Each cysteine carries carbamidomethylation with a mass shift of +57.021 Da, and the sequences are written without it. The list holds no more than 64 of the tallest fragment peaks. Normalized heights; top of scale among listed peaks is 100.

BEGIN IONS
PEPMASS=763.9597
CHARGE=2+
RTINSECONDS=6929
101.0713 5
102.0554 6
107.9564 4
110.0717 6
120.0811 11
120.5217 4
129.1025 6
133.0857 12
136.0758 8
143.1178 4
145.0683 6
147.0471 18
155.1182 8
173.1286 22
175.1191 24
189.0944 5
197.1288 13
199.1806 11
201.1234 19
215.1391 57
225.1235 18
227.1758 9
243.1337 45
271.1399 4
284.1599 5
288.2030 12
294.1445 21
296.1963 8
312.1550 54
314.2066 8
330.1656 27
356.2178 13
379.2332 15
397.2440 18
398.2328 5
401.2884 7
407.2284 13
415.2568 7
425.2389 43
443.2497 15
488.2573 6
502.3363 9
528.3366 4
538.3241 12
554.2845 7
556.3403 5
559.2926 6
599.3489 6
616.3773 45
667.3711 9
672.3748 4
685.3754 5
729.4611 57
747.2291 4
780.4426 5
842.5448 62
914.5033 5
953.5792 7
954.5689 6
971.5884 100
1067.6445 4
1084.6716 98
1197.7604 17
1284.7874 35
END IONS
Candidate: ELSILELLNTLLR [0.99]
Theoretical neutral mass: 1525.9079 Da | Precursor mass error: -2.0 ppm | Intensity explained: 79% | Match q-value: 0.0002 | Source protein: Myb-binding protein 1A (Mybbp1a, Q7TPV4) | Observed mass: 1525.905 Da
Fragment matches:
102.0554	a1
173.1286	int(LS-CO)
175.1191	y1
199.1806	int(IL-CO)
201.1234	int(LS)
215.1391	a2
225.1235	b2-H2O
227.1758	int(IL)
243.1337	b2
288.2030	y2
296.1963	int(LSI-H2O)
312.1550	b3-H2O
314.2066	int(LSI)
330.1656	b3
356.2178	int(ILE)
401.2884	y3
415.2568	a4
425.2389	b4-H2O
443.2497	b4
502.3363	y4
538.3241	b5-H2O
599.3489	y5-NH3
616.3773	y5
667.3711	b6-H2O
685.3754	b6
729.4611	y6
780.4426	b7-H2O
842.5448	y7
953.5792	y8-H2O
954.5689	y8-NH3
971.5884	y8
1067.6445	y9-NH3
1084.6716	y9
1197.7604	y10
1284.7874	y11

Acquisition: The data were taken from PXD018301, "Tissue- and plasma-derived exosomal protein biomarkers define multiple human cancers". The study covers Homo sapiens and Mus musculus. Conditions of this sample: strain: 4T1 (breast cancer cell line); material: exosomes from cell culture supernatant; extract: sequential ultracentrifugation, tryptic digest. Protease for the digest: trypsin. Spectra were acquired by HCD fragmentation.